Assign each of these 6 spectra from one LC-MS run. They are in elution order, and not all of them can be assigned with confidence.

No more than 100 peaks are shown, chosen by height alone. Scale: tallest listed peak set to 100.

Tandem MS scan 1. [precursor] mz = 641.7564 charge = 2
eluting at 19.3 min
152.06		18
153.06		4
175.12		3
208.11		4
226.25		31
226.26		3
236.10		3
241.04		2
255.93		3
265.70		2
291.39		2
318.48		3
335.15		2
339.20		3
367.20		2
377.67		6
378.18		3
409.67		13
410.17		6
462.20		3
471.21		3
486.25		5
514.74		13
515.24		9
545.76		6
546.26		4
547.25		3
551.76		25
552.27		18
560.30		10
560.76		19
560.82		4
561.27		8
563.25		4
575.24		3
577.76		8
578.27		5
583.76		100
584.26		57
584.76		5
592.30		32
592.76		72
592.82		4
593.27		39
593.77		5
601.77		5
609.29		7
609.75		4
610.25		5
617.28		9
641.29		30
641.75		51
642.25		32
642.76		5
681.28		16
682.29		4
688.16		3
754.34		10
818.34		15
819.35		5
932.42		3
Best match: SS[Phospho]PIHAM[Oxidation]QC[Carbamidomethyl]R, 65%; alternatively S[Phospho]SPIHAM[Oxidation]QC[Carbamidomethyl]R, 35%
Annotated peaks for the first candidate:
175.12 → y1
335.15 → y2
367.20 → b4-H3PO4
377.67 → y6-CH4SO²⁺
378.18 → y6-CH4SO²⁺ isotope
409.67 → y6²⁺
410.17 → y6²⁺ isotope
514.74 → y8²⁺
515.24 → y8²⁺ isotope
592.76 → precursor-H3PO4²⁺
593.27 → precursor-H3PO4²⁺ isotope
593.77 → precursor-H3PO4²⁺ 2nd isotope
609.75 → precursor-CH4SO²⁺
610.25 → precursor-CH4SO²⁺ isotope
617.28 → y5-CH4SO
681.28 → y5
682.29 → y5 isotope
754.34 → y6-CH4SO
818.34 → y6
819.35 → y6 isotope

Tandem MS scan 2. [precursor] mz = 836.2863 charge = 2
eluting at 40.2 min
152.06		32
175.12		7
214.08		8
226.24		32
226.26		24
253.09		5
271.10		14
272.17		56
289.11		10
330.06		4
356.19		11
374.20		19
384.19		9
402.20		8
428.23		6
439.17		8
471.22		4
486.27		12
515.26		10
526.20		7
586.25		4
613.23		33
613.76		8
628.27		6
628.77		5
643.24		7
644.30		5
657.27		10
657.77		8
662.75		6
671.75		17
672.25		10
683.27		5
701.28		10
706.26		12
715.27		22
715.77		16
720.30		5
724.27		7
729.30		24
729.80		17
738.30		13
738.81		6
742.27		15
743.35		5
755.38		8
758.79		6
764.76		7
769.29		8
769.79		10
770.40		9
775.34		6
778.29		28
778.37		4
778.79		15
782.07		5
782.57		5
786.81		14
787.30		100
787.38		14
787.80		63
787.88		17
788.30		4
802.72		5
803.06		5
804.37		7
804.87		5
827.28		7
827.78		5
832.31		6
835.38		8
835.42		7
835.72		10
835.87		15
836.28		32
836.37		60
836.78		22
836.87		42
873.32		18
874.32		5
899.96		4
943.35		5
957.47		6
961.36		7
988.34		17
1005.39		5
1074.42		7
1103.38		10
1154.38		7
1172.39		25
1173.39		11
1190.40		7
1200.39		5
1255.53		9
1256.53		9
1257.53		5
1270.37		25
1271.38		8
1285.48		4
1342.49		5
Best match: GSSGIS[Phospho]DDMESSS[Phospho]PR, 98%
Order taken from the database: G1-G4
Annotated peaks:
175.12 → y1
214.08 → b3-H2O
271.10 → b4-H2O
272.17 → y2
289.11 → b4
374.20 → a5
384.19 → b5-H2O
402.20 → b5
428.23 → y4-H3PO4
439.17 → y3
471.22 → b6-H3PO4
515.26 → y5-H3PO4
526.20 → y4
586.25 → b7-H3PO4
613.23 → y5
643.24 → y11-H3PO4²⁺
644.30 → y6-H3PO4
671.75 → y12-H3PO4²⁺
672.25 → y12-H3PO4²⁺ isotope
701.28 → b8-H3PO4
715.27 → y13-H3PO4²⁺
715.77 → y13-H3PO4²⁺ isotope
724.27 → y6-H2O
742.27 → y6
758.79 → y14-H3PO4²⁺
775.34 → y7-H3PO4
787.30 → precursor-H3PO4²⁺
787.80 → precursor-H3PO4²⁺ isotope
788.30 → precursor-H3PO4²⁺ 2nd isotope
827.28 → precursor-H2O²⁺
827.78 → precursor-H2O²⁺ isotope
832.31 → b9-H3PO4
836.28 → precursor²⁺
836.78 → precursor²⁺ isotope
873.32 → y7
874.32 → y7 isotope
961.36 → b10-H3PO4
988.34 → y8
1005.39 → y9-H3PO4
1103.38 → y9
1172.39 → y10-H3PO4
1173.39 → y10-H3PO4 isotope
1270.37 → y10
1271.38 → y10 isotope
1285.48 → y11-H3PO4
1342.49 → y12-H3PO4

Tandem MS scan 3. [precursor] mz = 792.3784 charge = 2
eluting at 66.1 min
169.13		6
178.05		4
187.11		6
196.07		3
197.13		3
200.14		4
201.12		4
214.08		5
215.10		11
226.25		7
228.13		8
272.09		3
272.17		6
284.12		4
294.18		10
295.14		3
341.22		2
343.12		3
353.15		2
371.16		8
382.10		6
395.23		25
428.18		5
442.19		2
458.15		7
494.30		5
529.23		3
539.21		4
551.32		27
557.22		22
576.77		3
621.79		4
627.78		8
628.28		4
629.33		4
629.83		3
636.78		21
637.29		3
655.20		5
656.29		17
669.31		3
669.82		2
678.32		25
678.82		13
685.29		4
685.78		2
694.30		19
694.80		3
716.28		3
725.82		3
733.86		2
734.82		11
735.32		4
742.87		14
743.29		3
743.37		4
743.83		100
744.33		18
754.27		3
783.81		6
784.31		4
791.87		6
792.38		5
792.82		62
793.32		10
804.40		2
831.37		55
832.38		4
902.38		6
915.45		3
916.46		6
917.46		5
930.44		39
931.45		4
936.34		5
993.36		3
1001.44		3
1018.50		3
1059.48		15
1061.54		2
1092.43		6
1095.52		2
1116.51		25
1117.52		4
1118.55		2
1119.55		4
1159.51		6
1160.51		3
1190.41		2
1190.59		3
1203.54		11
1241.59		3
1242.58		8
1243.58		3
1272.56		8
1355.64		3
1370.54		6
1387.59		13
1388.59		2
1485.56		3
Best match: EVPVGTVSVYNS[Phospho]PR, 85%
Order taken from the database: E1-V2, P3-V4, G5-T6, S8-V9, Y10-S12, P13-R14
Annotated peaks:
201.12 → a2
272.17 → y2
629.33 → y12-H3PO4²⁺
629.83 → y12-H3PO4²⁺ isotope
669.31 → y12-H2O²⁺
669.82 → y12-H2O²⁺ isotope
678.32 → y12²⁺
678.82 → y12²⁺ isotope
716.28 → y5
804.40 → y7-H3PO4
902.38 → y7
1001.44 → y8
1061.54 → y10-H3PO4
1159.51 → y10
1160.51 → y10 isotope
1355.64 → y12

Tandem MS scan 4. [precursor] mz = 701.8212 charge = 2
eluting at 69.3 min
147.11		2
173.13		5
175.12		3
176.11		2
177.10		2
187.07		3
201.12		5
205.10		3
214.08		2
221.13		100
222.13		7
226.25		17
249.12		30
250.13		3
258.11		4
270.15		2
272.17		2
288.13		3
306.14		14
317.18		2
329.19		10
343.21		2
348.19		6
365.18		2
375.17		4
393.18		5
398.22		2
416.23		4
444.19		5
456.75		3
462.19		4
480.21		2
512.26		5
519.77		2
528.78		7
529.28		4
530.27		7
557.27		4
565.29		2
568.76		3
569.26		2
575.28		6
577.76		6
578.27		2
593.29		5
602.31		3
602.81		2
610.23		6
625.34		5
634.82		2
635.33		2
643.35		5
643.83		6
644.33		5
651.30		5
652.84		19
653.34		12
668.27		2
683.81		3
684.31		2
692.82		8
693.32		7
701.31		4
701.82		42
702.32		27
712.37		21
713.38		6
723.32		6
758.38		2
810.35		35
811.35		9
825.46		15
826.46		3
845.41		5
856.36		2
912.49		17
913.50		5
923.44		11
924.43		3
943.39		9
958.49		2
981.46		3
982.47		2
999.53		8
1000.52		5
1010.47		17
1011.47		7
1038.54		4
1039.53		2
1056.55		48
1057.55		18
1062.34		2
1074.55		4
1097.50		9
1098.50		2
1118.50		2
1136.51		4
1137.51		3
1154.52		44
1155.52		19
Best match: TFGSSLSLNS[Phospho]GPR, 95%
Order taken from the database: N9-S10
Annotated peaks:
173.13 → internal SL-CO
175.12 → y1
177.10 → internal FG-CO
201.12 → internal SL
205.10 → internal FG
221.13 → a2
222.13 → a2 isotope
249.12 → b2
250.13 → b2 isotope
272.17 → y2
288.13 → b3-H2O
306.14 → b3
329.19 → y3
365.18 → a4
375.17 → b4-H2O
393.18 → b4
398.22 → y4-H3PO4
456.75 → y9-H3PO4²⁺
462.19 → b5-H2O
480.21 → b5
512.26 → y5-H3PO4
528.78 → y11-H3PO4²⁺
529.28 → y11-H3PO4²⁺ isotope
565.29 → a6
568.76 → y11-H2O²⁺
569.26 → y11-H2O²⁺ isotope
575.28 → b6-H2O
577.76 → y11²⁺
578.27 → y11²⁺ isotope
593.29 → b6
602.31 → y12-H3PO4²⁺
602.81 → y12-H3PO4²⁺ isotope
610.23 → y5
625.34 → y6-H3PO4
651.30 → y12²⁺
652.84 → precursor-H3PO4²⁺
653.34 → precursor-H3PO4²⁺ isotope
692.82 → precursor-H2O²⁺
693.32 → precursor-H2O²⁺ isotope
701.82 → precursor²⁺
702.32 → precursor²⁺ isotope
712.37 → y7-H3PO4
713.38 → y7-H3PO4 isotope
723.32 → y6
810.35 → y7
811.35 → y7 isotope
825.46 → y8-H3PO4
826.46 → y8-H3PO4 isotope
912.49 → y9-H3PO4
913.50 → y9-H3PO4 isotope
923.44 → y8
924.43 → y8 isotope
999.53 → y10-H3PO4
1000.52 → y10-H3PO4 isotope
1010.47 → y9
1011.47 → y9 isotope
1056.55 → y11-H3PO4
1057.55 → y11-H3PO4 isotope
1097.50 → y10
1098.50 → y10 isotope
1136.51 → y11-H2O
1137.51 → y11-H2O isotope
1154.52 → y11
1155.52 → y11 isotope

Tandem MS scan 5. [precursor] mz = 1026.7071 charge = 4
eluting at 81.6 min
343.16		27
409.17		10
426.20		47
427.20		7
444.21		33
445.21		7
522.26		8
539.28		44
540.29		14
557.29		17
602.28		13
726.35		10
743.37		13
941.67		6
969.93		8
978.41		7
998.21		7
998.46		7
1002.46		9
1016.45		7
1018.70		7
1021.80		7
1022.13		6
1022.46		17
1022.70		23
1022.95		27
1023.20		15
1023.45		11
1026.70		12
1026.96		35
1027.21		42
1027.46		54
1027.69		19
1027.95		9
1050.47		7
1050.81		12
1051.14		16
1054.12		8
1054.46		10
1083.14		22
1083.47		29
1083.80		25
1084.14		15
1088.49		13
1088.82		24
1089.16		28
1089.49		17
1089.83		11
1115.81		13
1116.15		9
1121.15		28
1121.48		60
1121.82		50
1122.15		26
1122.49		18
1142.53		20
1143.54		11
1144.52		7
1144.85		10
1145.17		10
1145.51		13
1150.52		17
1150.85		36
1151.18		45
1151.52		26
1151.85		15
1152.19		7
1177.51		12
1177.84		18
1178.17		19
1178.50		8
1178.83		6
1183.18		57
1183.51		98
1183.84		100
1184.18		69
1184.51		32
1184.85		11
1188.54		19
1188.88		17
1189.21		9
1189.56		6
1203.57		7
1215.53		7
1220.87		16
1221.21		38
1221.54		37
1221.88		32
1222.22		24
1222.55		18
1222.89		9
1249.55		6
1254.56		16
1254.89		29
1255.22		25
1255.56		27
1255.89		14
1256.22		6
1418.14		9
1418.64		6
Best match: DNLTLWNSDINDEAGGDEIKEAS[Phospho]KHEPEEGKPAETGQ, 99%
Source protein: 14-3-3-like protein GF14 nu (GRF7, Q96300)
Order taken from the database: D1-L3, D9-E26, P27-K31, P32-Q37
Annotated peaks:
343.16 → b3
426.20 → b4-H2O
427.20 → b4-H2O isotope
444.21 → b4
445.21 → b4 isotope
539.28 → b5-H2O
540.29 → b5-H2O isotope
557.29 → b5
602.28 → y6
726.35 → b6-NH3
743.37 → b6
1026.70 → precursor⁴⁺
1054.12 → y29³⁺
1054.46 → y29³⁺ isotope
1083.14 → y30³⁺
1083.47 → y30³⁺ isotope
1083.80 → y30³⁺ 2nd isotope
1084.14 → y30³⁺ 3rd isotope
1121.15 → y31³⁺
1121.48 → y31³⁺ isotope
1121.82 → y31³⁺ 2nd isotope
1122.15 → y31³⁺ 3rd isotope
1142.53 → y11
1143.54 → y11 isotope
1183.18 → y32³⁺
1183.51 → y32³⁺ isotope
1183.84 → y32³⁺ 2nd isotope
1184.18 → y32³⁺ 3rd isotope
1220.87 → y33³⁺
1221.21 → y33³⁺ isotope
1221.54 → y33³⁺ 2nd isotope
1221.88 → y33³⁺ 3rd isotope
1254.56 → y34³⁺
1254.89 → y34³⁺ isotope
1255.22 → y34³⁺ 2nd isotope
1255.56 → y34³⁺ 3rd isotope

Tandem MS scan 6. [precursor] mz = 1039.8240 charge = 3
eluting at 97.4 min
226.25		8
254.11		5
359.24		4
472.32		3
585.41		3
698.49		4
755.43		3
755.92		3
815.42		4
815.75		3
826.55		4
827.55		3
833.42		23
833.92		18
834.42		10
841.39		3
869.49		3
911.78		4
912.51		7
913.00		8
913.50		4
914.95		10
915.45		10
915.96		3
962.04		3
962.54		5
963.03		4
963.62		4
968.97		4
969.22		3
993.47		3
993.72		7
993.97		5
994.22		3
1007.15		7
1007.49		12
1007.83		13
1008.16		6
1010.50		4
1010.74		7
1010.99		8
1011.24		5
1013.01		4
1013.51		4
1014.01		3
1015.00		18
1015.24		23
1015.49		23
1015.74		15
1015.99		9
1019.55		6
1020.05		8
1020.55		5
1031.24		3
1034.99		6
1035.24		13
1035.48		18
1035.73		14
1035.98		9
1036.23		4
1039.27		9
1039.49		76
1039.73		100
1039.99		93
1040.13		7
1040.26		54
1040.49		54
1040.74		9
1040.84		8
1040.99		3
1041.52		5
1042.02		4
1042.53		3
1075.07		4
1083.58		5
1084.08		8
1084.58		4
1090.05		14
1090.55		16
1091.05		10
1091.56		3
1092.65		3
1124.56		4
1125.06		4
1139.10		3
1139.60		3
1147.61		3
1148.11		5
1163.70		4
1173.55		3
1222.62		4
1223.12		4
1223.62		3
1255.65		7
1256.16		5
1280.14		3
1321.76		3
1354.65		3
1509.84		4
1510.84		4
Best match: GMVSSGGPVS[Phospho]PGPVYPGGRPGAGGLMPGMPGTR, 90%
Order taken from the database: G1-V9, P13-V14, P16-R33
Annotated peaks:
833.42 → y18²⁺
833.92 → y18²⁺ isotope
834.42 → y18²⁺ 2nd isotope
841.39 → b10-H3PO4
914.95 → y19²⁺
915.45 → y19²⁺ isotope
915.96 → y19²⁺ 2nd isotope
1007.15 → precursor-H3PO4³⁺
1007.49 → precursor-H3PO4³⁺ isotope
1007.83 → precursor-H3PO4³⁺ 2nd isotope
1008.16 → precursor-H3PO4³⁺ 3rd isotope
1013.01 → y21²⁺
1013.51 → y21²⁺ isotope
1014.01 → y21²⁺ 2nd isotope
1041.52 → y22²⁺
1042.02 → y22²⁺ isotope
1042.53 → y22²⁺ 2nd isotope
1090.05 → y23²⁺
1090.55 → y23²⁺ isotope
1091.05 → y23²⁺ 2nd isotope
1091.56 → y23²⁺ 3rd isotope
1124.56 → y24-H3PO4²⁺
1125.06 → y24-H3PO4²⁺ isotope
1173.55 → y24²⁺
1222.62 → y26-H3PO4²⁺
1223.12 → y26-H3PO4²⁺ isotope
1223.62 → y26-H3PO4²⁺ 2nd isotope
1354.65 → b15-H3PO4

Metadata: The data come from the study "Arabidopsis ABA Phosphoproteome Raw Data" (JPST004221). The sample was taken from Arabidopsis thaliana. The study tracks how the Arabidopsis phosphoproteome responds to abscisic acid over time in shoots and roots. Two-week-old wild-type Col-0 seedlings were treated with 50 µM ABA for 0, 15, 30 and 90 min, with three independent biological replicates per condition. Sample conditions: strain: Col-0; genotype: wild type; material: root; treatment: abscisic acid (ABA); dose: 50 µM; time: 0 min; extract: phosphopeptide enrichment (HAMMOC). The peptides result from digestion with trypsin. Instrument: Q Exactive, HCD.